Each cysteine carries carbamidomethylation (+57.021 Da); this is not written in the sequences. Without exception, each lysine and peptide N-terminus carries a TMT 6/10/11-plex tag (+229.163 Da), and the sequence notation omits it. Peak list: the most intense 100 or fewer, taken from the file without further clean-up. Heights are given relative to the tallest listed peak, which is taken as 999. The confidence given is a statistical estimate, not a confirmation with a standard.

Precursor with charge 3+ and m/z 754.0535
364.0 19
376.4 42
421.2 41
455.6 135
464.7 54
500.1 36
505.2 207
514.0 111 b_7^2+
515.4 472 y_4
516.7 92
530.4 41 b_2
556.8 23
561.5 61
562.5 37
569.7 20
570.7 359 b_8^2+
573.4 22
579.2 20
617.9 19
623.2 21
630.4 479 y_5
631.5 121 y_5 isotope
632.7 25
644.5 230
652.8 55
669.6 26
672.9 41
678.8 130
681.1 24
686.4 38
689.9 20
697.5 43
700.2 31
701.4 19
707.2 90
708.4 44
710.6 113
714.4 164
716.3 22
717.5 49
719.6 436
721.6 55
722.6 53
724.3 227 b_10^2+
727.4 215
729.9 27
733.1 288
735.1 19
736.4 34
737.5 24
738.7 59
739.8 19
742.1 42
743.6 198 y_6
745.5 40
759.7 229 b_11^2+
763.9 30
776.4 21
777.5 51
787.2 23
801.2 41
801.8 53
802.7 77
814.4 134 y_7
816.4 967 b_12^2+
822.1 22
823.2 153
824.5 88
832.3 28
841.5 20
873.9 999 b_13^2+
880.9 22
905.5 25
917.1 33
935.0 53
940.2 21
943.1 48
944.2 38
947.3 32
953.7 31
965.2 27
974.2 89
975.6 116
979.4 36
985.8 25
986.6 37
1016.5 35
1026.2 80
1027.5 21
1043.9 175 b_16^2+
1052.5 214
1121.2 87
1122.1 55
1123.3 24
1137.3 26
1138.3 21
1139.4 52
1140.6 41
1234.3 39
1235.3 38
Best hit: HYPVNSVIFCALDPQDR (0.99)
Molecular formula: C98[13C]4H155N26[15N]O29S
Calculated mass: 2259.1309 Da
Precursor error: +3.4 ppm
Share of listed intensity explained: 46%
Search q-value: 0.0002
Source protein: Tensin-3 (TNS3, Q68CZ2)
Position in protein: 1372-1388
Species: Homo sapiens
Order not shown by the fragments: H1-Y2, P3-V7, F9-C10, P14-D16

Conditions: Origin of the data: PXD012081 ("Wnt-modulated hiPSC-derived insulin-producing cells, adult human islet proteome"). Sample organism: Homo sapiens. The sample: run type: fraction series; material: hiPSC-derived pancreatic endocrine cells and adult pancreatic islets (mixed in TMT pool); extract: basic pH reversed-phase peptide fraction. Protease: trypsin. Instrument and fragmentation method: Orbitrap Fusion, CID. Fragment masses are of low resolution, good to about 0.5 m/z.